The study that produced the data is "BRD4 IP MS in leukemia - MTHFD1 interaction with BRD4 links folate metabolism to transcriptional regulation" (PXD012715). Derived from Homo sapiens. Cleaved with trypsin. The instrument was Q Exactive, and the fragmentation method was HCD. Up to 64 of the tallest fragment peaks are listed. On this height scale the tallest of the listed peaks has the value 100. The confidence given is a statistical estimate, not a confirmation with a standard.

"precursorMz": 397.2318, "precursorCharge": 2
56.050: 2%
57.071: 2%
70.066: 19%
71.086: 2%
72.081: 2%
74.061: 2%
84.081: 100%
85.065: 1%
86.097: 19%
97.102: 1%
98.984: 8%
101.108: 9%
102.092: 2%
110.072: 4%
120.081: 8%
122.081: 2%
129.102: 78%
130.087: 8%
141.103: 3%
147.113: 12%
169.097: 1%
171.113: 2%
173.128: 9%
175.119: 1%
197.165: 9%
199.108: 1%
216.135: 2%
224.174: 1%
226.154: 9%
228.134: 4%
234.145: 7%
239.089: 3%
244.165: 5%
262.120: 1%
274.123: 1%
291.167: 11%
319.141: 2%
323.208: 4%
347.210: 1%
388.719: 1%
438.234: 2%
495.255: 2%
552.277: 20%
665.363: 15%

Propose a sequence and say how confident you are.
KLGGFGSK (99%)

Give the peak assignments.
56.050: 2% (unassigned)
57.071: 2% (unassigned)
70.066: 19% (unassigned)
71.086: 2% (unassigned)
72.081: 2% (unassigned)
74.061: 2% (unassigned)
84.081: 100% (Imm-K-NH3)
85.065: 1% (unassigned)
86.097: 19% (Imm-L/I)
97.102: 1% (unassigned)
98.984: 8% (unassigned)
101.108: 9% (a1)
102.092: 2% (unassigned)
110.072: 4% (unassigned)
120.081: 8% (Imm-F)
122.081: 2% (unassigned)
129.102: 78% (y1-H2O)
130.087: 8% (y1-NH3)
141.103: 3% (unassigned)
147.113: 12% (y1)
169.097: 1% (unassigned)
171.113: 2% (unassigned)
173.128: 9% (unassigned)
175.119: 1% (unassigned)
197.165: 9% (unassigned)
199.108: 1% (unassigned)
216.135: 2% (y2-H2O)
224.174: 1% (b2-H2O)
226.154: 9% (unassigned)
228.134: 4% (LGG internal)
234.145: 7% (y2)
239.089: 3% (unassigned)
244.165: 5% (unassigned)
262.120: 1% (GGF internal)
274.123: 1% (unassigned)
291.167: 11% (y3)
319.141: 2% (GGFG internal)
323.208: 4% (unassigned)
347.210: 1% (unassigned)
388.719: 1% (parent-NH3^2)
438.234: 2% (y4)
495.255: 2% (y5)
552.277: 20% (y6)
665.363: 15% (y7)

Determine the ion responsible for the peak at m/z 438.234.
The m/z 438.234 peak is y4, meaning the last 4 residues (FGSK), charge 1+.

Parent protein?
Chromodomain-helicase-DNA-binding protein 4 (CHD4, Q14839), residues 297 to 304.